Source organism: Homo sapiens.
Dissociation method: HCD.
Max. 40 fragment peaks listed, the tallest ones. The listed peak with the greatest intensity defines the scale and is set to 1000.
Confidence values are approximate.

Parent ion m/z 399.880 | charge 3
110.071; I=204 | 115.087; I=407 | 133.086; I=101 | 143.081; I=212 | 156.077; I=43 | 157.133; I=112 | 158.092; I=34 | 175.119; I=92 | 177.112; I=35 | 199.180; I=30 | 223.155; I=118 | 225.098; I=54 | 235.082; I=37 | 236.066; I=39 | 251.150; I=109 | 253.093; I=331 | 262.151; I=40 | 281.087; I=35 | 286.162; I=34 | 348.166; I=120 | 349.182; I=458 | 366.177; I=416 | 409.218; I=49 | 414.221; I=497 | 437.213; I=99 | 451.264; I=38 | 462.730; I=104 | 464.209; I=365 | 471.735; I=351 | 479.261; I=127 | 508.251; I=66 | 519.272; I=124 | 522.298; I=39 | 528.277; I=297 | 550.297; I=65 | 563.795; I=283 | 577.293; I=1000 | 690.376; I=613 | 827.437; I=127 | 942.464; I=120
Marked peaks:
175.119  y(1) +R
262.151  y(2) +S
349.182  y(3) +S
464.209  y(4) +D
577.293  y(5) +L
690.376  y(6) +I
827.437  y(7) +H
414.221  y(7)^2+
942.464  y(8) +D
471.735  y(8)^2+
528.277  y(9)^2+ +I
563.795  y(10)^2+ +A
143.081  b(2) +AA
508.251  b(5) +IDH
158.092  y(1)-NH3
462.730  y(8)-H2O^2+
519.272  y(9)-H2O^2+
115.087  a(2)
223.155  internal-HI-CO
225.098  internal-DH-CO
251.150  internal-HI
253.093  internal-DH
366.177  internal-IDH
437.213  internal-AIDH
479.261  internal-IDHI
110.071  imm(H)
Top candidate: AAIDHILDSSR
Confidence: 99%
PTMs: none
Calculated mass: 1196.6149 Da
Organism: Homo sapiens
Neutral mass: 1196.618 Da
Stretches of unproven order: none